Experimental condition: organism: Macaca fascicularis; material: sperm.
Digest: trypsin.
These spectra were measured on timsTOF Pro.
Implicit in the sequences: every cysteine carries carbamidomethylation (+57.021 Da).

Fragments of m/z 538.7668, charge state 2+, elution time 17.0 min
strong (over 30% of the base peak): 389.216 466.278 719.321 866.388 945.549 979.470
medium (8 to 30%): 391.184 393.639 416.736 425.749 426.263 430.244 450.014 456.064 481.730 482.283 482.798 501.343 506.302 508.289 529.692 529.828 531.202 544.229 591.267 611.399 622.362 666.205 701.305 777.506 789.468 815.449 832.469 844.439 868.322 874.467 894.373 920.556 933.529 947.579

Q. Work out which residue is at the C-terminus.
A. R = arginine.

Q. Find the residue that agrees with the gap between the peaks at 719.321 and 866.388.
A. The step is 147.067; phenylalanine (F) has residue mass 147.068 and matches it.

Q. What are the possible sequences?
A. PLFQAETDR
Posterior probability: 0.98

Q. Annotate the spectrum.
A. internal LFQ = 389.216, y8-NH3++ = 481.730, y5 = 591.267, y6 = 719.321, y7 = 866.388, y8 = 979.470

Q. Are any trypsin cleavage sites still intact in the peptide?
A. Zero.

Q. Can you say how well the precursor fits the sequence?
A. Theoretical m/z 538.7722; mass error -10.0 ppm.

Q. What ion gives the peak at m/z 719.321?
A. m/z 719.321 corresponds to y6, i.e. the last 6 residues (QAETDR), charge 1+.

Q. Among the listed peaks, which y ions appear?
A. y5, y6, y7 and y8.